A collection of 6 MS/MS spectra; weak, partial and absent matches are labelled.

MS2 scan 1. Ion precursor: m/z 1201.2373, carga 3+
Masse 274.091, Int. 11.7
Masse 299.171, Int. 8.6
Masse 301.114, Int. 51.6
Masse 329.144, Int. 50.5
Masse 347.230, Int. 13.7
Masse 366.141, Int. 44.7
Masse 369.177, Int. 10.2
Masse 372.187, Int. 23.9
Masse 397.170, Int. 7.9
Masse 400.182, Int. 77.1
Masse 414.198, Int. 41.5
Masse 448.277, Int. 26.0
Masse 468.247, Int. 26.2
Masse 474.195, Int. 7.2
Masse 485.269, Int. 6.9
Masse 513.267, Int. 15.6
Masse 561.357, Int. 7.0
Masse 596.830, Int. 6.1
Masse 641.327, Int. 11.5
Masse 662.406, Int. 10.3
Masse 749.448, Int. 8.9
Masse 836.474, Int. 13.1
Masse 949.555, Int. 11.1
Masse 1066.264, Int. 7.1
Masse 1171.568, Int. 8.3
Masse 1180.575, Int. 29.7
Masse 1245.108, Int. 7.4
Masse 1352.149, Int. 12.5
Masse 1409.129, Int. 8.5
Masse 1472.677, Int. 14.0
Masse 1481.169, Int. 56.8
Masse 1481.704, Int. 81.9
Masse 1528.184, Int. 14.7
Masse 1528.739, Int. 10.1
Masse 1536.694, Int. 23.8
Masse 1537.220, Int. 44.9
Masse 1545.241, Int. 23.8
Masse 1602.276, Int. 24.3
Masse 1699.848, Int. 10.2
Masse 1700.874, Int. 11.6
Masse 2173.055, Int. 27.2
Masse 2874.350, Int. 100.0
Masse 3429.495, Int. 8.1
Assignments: nothing assigned
Leading candidate: none found

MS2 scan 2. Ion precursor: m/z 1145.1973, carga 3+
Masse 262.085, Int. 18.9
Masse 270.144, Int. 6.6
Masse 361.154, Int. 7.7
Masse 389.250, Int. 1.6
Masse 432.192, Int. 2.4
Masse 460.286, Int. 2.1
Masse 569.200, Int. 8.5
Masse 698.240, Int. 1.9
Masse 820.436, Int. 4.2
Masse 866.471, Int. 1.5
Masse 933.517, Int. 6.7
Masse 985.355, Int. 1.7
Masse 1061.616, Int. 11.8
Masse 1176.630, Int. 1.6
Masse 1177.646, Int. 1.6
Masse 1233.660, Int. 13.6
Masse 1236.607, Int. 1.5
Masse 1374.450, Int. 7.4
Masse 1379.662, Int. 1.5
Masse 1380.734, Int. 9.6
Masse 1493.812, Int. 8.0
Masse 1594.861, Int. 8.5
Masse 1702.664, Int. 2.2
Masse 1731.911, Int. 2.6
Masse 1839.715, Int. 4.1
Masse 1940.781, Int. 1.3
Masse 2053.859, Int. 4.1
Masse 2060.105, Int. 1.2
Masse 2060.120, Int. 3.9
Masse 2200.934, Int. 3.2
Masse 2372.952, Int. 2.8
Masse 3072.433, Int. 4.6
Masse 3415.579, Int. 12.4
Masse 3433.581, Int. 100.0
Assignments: 389.250 is y3 +TLR; 460.286 is y4 +A; 820.436 is y7 +C(cam)TV; 933.517 is y8 +L; 1061.616 is y9 +K; 1176.630 is y10 +D; 1233.660 is y11 +G; 1380.734 is y12 +F; 1493.812 is y13 +L; 1594.861 is y14 +T; 1731.911 is y15 +H; 866.471 is y15++; 2060.120 is y18 +KSL; 1379.662 is y24++; 262.085 is b2 +TC(cam); 361.154 is b3 +V; 432.192 is b4 +A; 985.355 is b9; 1374.450 is b12 +NC(cam)D; 1702.664 is b15 +KSL; 1839.715 is b16 +H; 1940.781 is b17 +T; 2053.859 is b18 +L; 2200.934 is b19 +F; 2372.952 is b21 +GD; 3433.581 is parent
Leading candidate: TC(cam)VADESAENC(cam)DKSLHTLFGDKLC(cam)TVATLR and a sodium ion in place of a proton (+21.982 Da), position not fixed by the fragments
Assignment confidence: 90%
Other candidates: none in contention

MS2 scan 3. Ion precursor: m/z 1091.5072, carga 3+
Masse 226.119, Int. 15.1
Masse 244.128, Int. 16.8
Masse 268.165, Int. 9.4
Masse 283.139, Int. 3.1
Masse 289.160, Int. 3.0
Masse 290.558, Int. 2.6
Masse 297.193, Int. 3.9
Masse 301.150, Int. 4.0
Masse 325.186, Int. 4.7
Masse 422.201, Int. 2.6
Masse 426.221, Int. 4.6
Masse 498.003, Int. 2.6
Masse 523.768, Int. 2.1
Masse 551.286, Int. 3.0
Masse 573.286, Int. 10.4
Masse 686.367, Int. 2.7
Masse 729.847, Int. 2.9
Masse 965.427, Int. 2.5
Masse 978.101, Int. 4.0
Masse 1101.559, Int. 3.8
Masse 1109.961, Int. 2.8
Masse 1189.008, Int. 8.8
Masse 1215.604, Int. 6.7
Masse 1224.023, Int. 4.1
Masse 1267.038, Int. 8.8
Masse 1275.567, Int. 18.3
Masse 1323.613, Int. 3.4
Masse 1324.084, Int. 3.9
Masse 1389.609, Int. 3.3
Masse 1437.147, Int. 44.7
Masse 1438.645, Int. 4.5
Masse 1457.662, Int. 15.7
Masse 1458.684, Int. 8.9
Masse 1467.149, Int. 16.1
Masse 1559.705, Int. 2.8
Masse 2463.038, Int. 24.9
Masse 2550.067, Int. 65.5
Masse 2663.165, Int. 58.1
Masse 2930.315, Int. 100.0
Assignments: 289.160 is y2 +NR; 426.221 is y3 +H; 573.286 is y4 +F; 686.367 is y5 +L; 1101.559 is y9; 551.286 is y9++; 1215.604 is y10 +N; 1458.684 is y12 +NE; 729.847 is y12++; 2463.038 is y21; 2550.067 is y22 +S; 2663.165 is y23 +L; 1437.147 is y25++ +PI; 2930.315 is y26 +G; 244.128 is b3 +GVS; 1267.038 is y22-NH3++; 226.119 is b3-H2O; 325.186 is b4-H2O; 268.165 is int. GPI
Leading candidate: GVSVGPILSSSASDIFC(cam)DNENGPNFLFHNR, carrying a sodium ion in place of a proton (+21.982 Da) at an undetermined site
Assignment confidence: 40%
Other candidates: none in contention

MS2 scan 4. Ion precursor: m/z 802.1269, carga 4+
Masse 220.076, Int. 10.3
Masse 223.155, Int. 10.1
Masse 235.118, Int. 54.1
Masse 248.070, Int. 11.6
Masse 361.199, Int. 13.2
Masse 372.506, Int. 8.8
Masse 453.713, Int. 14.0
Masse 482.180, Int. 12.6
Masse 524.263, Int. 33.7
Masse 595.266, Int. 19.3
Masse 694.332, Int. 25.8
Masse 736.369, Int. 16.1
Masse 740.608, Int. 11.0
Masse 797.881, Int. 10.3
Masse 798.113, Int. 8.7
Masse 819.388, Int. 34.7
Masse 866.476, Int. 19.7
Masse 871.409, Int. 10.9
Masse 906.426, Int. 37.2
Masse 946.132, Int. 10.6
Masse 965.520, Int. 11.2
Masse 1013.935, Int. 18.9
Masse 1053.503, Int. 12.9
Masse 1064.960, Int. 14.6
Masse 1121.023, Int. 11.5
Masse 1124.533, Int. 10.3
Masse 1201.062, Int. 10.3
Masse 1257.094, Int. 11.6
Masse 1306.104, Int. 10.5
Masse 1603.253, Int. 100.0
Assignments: 361.199 is y2 +WR; 524.263 is y3 +Y; 819.388 is y6 +GTH; 906.426 is y7 +S; 453.713 is y7++; 1053.503 is y8 +F; 1124.533 is y9 +A; 1013.935 is y17++; 1121.023 is y19++ +LT; 1306.104 is y23++; 248.070 is b2 +C(cam)S; 482.180 is b4 +PH; 595.266 is b5 +L; 694.332 is b6 +V; 220.076 is a2; 797.881 is parent-NH3++++; 1603.253 is parent++; 235.118 is int. PH
Leading candidate: C(cam)SPHLVLSALTSDNH(cam)GATYAFSGTHYWR
Assignment confidence: 30%
Other candidates: C(cam)SPHLVLSALTSD(cam)NHGATYAFSGTHYWR, probability 10%
Localization is not certain.

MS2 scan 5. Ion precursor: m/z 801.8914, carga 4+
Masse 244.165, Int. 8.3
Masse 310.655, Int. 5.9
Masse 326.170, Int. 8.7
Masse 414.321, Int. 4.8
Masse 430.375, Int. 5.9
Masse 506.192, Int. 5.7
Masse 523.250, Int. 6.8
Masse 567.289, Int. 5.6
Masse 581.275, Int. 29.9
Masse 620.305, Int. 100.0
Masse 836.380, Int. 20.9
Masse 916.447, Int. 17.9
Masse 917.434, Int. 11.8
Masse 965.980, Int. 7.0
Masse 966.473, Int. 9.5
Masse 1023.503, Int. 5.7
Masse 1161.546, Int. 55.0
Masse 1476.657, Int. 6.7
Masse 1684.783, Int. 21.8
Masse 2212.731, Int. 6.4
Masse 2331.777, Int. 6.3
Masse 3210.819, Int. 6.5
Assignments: 523.250 is y4; 620.305 is y5 +P; 310.655 is y5++; 836.380 is y7 +SE; 1161.546 is y10 +PDI; 581.275 is y10++; 1684.783 is b14; 916.447 is b15++ +F; 965.980 is b16++ +V; 326.170 is int. IPD; 506.192 is int. FQDD; 966.473 is b16++ 13C
Leading candidate: KKEVYM(ox)PSSIFQDDFVIPDISEPGTW(diox)K
Assignment confidence: 30%
Other candidates: KKEVYMP(ox)SSIFQDDFVIPDISEPGTW(diox)K, probability 10%
Localization is not certain.

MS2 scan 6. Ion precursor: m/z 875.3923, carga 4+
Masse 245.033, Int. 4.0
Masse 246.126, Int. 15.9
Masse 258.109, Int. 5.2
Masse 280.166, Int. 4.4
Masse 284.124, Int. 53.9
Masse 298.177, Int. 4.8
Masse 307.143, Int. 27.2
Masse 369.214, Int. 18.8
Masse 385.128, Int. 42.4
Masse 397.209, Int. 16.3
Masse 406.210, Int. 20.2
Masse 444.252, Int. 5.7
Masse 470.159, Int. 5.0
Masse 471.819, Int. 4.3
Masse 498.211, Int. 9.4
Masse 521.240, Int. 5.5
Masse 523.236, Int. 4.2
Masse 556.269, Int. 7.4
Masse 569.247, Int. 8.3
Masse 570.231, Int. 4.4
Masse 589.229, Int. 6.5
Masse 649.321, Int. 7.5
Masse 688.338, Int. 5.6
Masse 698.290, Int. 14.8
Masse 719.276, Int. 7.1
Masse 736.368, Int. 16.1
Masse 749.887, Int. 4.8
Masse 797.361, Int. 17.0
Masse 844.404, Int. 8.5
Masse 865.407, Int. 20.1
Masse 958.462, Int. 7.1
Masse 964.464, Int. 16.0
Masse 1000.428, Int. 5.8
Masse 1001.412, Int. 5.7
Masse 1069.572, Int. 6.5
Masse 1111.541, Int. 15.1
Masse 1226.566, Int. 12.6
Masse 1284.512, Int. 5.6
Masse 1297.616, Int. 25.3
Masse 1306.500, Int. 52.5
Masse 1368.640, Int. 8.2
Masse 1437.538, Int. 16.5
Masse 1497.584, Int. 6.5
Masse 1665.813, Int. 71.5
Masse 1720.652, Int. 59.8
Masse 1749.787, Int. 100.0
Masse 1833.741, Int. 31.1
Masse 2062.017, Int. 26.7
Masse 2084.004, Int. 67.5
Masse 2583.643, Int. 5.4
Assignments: 307.143 is y2 +C(cam)K; 406.210 is y3 +V; 521.240 is y4 +D; 736.368 is y6 +SK; 246.126 is y6+++; 865.407 is y7 +E; 964.464 is y8 +V; 1111.541 is y9 +F; 556.269 is y9++; 1226.566 is y10 +D; 1297.616 is y11 +A; 1368.640 is y12 +A; 1665.813 is y15 +PSL; 2062.017 is y19; 385.128 is b3 +SHC(cam); 498.211 is b4 +I; 569.247 is b5 +A; 698.290 is b6 +E; 797.361 is b7 +V; 589.229 is b10++ +E(na)ND; 1306.500 is b11 +E; 1437.538 is b12 +M; 719.276 is b12++; 1720.652 is b15 +PAD; 1833.741 is b16 +L; 258.109 is int. AAD; 280.166 is int. LPS-H2O; 284.124 is int. PAD; 298.177 is int. LPS; 369.214 is int. PSLA; 397.209 is int. PADL
Leading candidate: SHC(cam)IAEVENDEMPADLPSLAADFVESKDVC(cam)K + a sodium ion in place of a proton (+21.982 Da) (site open)
Assignment confidence: 90%
Other candidates: none in contention

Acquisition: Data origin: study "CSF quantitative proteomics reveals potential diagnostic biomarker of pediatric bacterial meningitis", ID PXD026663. Sample organism: Homo sapiens. The protease used was trypsin. Which instrument? Q Exactive. Note that fragments of known charge are reported as if singly charged.